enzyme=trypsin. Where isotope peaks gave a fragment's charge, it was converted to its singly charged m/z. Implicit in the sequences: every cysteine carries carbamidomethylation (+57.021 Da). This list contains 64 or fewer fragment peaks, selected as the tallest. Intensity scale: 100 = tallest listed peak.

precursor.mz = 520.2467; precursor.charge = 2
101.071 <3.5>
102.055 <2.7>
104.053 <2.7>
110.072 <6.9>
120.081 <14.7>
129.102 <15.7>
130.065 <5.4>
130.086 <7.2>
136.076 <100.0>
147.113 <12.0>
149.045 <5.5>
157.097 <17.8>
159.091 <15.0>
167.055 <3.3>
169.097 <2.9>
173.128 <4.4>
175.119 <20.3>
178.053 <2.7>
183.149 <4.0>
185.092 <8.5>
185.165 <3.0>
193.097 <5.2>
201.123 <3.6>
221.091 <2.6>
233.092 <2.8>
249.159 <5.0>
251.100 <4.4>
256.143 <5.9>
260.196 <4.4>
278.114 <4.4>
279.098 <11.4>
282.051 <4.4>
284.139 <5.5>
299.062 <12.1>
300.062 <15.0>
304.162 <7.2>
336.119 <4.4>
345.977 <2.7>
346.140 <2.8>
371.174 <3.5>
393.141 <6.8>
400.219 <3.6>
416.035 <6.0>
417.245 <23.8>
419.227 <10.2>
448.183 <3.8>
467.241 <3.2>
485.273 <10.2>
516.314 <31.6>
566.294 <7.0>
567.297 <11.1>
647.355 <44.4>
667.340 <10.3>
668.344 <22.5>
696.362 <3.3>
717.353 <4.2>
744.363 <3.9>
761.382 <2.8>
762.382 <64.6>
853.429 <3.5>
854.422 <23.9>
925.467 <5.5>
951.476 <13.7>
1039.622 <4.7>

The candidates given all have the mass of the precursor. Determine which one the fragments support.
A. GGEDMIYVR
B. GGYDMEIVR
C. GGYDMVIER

Which one? C, GGYDMVIER. The number of matched b and y ions is 1 for A, 6 for B and 8 for C.

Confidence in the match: 99%
Marked peaks: imm(Y) 136.076, y6 762.382, y5 647.355, y4 516.314, y3 417.245, y1 175.119, int(YD) 279.098, y2 304.162, b4 393.141, int(GY-28) 193.097, b3 278.114, int(GYD) 336.119, y3-17 400.219, int(DMV) 346.140, imm(M) 104.053, imm(E) 102.055, int(GY) 221.091